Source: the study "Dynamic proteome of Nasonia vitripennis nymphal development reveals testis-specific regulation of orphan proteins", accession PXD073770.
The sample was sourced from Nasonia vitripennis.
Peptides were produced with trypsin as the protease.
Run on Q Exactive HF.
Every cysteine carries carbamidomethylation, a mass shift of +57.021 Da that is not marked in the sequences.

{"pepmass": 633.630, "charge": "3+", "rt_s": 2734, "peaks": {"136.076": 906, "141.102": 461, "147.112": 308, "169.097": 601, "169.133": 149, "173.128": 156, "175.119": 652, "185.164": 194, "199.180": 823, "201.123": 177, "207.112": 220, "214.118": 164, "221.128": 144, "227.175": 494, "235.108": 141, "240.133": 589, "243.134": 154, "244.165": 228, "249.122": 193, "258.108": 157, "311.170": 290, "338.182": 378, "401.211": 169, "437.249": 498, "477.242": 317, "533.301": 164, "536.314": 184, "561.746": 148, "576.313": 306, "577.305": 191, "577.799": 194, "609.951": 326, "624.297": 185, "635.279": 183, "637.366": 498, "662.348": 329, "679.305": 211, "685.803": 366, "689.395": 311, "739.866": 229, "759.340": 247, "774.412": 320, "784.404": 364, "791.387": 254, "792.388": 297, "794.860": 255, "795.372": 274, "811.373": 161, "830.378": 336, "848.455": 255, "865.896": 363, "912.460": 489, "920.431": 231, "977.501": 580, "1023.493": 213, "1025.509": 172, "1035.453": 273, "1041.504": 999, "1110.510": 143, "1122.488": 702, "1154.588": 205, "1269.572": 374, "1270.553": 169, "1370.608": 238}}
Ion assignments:
m/z 175.119: y1
m/z 533.301: y4
m/z 662.348: y5
m/z 791.387: y6
m/z 920.431: y7
m/z 1035.453: y8
m/z 1122.488: y9
m/z 561.746: y9(2+)
m/z 1269.572: y10
m/z 635.279: y10(2+)
m/z 1370.608: y11
m/z 685.803: y11(2+)
m/z 759.340: y12(2+)
m/z 794.860: y13(2+)
m/z 830.378: y14(2+)
m/z 865.896: y15(2+)
m/z 609.951: y16(3+)
m/z 169.097: b2
m/z 240.133: b3
m/z 311.170: b4
m/z 141.102: a2
m/z 214.118: AAA internal
Candidate sequences:
1) APAAAFTFSDEEEETKR - confident, 99%
Intensity explained: 37% | Cleavages seen: 14 of 16 | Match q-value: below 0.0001 | From protein: Eukaryotic translation initiation factor 3 subunit C (A0A7M7QF20) | Residues: 25-41 | Observed mass: 1897.868 Da
Probably mixed in: ILEQM(ox)TVVYR [z=2] - b2 227.175, y2 338.182, y3 437.249, y4 536.314, y5 637.366, y6 784.404, y7 912.460, y8 1041.504, y9 1154.588